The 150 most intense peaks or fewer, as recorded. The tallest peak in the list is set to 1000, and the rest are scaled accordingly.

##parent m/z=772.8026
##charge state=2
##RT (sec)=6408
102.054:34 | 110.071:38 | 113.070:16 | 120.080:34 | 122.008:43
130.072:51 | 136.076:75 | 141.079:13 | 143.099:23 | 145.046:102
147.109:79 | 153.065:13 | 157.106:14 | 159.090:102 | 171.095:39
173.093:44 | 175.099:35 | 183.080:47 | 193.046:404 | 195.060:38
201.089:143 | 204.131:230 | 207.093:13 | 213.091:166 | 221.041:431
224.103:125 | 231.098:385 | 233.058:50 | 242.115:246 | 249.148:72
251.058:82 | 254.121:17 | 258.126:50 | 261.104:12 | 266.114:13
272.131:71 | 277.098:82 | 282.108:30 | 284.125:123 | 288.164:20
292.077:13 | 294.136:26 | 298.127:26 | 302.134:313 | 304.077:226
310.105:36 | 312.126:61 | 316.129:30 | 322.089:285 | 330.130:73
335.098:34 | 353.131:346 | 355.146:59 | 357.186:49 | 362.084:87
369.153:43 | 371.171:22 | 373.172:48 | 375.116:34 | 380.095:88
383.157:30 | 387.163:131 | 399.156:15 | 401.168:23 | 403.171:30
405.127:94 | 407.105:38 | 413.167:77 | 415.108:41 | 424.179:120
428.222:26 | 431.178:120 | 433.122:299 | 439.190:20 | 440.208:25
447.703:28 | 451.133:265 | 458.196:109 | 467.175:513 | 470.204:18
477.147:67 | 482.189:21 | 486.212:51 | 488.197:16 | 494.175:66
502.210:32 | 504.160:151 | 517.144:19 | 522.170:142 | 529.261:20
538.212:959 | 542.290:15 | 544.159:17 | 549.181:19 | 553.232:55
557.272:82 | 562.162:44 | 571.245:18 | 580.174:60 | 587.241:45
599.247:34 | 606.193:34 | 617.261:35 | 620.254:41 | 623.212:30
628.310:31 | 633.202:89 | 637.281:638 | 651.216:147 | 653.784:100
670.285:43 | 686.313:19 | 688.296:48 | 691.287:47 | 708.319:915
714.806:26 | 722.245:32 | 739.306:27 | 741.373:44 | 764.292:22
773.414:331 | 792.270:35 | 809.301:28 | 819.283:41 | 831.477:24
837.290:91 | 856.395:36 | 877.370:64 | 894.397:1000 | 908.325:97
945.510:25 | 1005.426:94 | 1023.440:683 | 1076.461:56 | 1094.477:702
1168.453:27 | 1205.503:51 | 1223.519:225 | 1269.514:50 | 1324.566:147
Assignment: AC(mmts)TEAEWAVANC(mmts)GK
Confidence in the match: 99%
Modifications: methylthio (MMTS) blocking on C2 and methylthio (MMTS) blocking on C12 | Precursor mass error: -1.4 ppm | Explained intensity: 70% | Protein match: EGF-like domain-containing protein (HPBE_LOCUS13416, A0A183FXV5) | Location: 105-118 | Species: Heligmosomoides polygyrus | Order not shown by the fragments: A1-C2, C12-K14
Labelled peaks: 353.13: y3; 467.18: y4; 538.21: y5; 637.28: y6; 708.32: y7; 894.40: y8; 447.70: y8^2; 1023.44: y9; 1094.48: y10; 1223.52: y11; 1324.57: y12; 221.04: b2; 322.09: b3; 451.13: b4; 522.17: b5; 651.22: b6; 837.29: b7; 908.33: b8; 620.25: y6-NH3; 691.29: y7-NH3; 877.37: y8-NH3; 439.19: y8-NH3^2; 1005.43: y9-H2O; 1076.46: y10-H2O; 1205.50: y11-H2O; 653.78: y12-H2O^2; 304.08: b3-H2O; 433.12: b4-H2O; 504.16: b5-H2O; 633.20: b6-H2O; 819.28: b7-H2O; 193.05: a2; 494.18: a5; 809.30: a7; 764.29: p-NH3^2; 173.09: int EA-CO; 201.09: int EA; 231.10: int TE; 258.13: int WA; 284.13: int TEA-H2O; 302.13: int TEA; 316.13: int EW; 330.13: int EAE; 362.08: int C(mmts)TE-H2O; 380.10: int C(mmts)TE; 431.18: int TEAE; 102.05: Imm-E; 159.09: Imm-W

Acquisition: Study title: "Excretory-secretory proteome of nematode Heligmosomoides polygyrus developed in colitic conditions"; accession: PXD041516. Sample source (organism): Heligmosomoides polygyrus bakeri. Recorded for this sample: material: excretory-secretory products; time: L4 stage (6 days post infection). Protein cleavage by trypsin. The spectra were recorded on LTQ Orbitrap Elite.